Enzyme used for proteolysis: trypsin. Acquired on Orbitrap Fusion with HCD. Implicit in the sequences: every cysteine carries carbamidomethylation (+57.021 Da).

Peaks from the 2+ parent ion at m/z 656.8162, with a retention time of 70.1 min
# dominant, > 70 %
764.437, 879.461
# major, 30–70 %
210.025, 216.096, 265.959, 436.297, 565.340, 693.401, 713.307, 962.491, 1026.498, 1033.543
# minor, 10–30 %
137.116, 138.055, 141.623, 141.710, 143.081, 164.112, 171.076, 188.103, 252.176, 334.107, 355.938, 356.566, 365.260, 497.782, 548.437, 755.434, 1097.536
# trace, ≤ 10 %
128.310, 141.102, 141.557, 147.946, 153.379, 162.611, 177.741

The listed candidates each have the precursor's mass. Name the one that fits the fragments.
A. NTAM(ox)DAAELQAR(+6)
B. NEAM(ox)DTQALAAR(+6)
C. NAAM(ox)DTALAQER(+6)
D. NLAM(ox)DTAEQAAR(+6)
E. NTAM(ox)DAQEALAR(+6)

(E)
Totals of matched b and y ions: 7 for A, 2 for B, 1 for C, 1 for D and 10 for E.

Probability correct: 99%
Annotated peaks:
m/z 252.176: y2
m/z 365.260: y3
m/z 436.297: y4
m/z 565.340: y5
m/z 693.401: y6
m/z 764.437: y7
m/z 879.461: y8
m/z 1026.498: y9
m/z 1097.536: y10
m/z 216.096: b2
m/z 164.112: y1-17
m/z 1033.543: y10-64
m/z 188.103: a2
m/z 334.107: internal-AM(ox)D